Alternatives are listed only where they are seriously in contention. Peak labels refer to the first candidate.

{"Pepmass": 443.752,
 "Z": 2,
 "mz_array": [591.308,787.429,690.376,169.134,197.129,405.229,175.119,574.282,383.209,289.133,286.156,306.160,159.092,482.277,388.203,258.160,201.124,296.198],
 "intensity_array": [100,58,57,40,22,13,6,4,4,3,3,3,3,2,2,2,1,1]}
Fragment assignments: imm W 159.092, a2 169.134, y1 175.119, b2 197.129, internal-VW-CO 258.160, internal-VW 286.156, y2-NH3 289.133, b3 296.198, y2 306.160, internal-PVW 383.209, y3-NH3 388.203, y3 405.229, b4 482.277, y4-NH3 574.282, y4 591.308, y5 690.376, y6 787.429
Top candidate: VPVWVMR, very strong
Mods: none | Elemental formula: C42H67N11O8S | Monoisotopic mass: 885.4895 Da | Explained intensity: 100% | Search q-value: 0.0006 | Precursor neutral mass: 885.489 Da | Order not fixed by the main ion series: none

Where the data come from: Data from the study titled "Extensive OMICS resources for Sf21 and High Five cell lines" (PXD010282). The study covers Spodoptera frugiperda and Trichoplusia ni. The sample: strain: High Five; material: cells; extract: tryptic peptides, high pH reversed-phase prefractionated; method: MaxQuant Andromeda peak list, HCD FTMS. Enzyme used for proteolysis: trypsin. These are deconvoluted peaks, so an ion of higher charge, the precursor included, can appear at its 1+ m/z.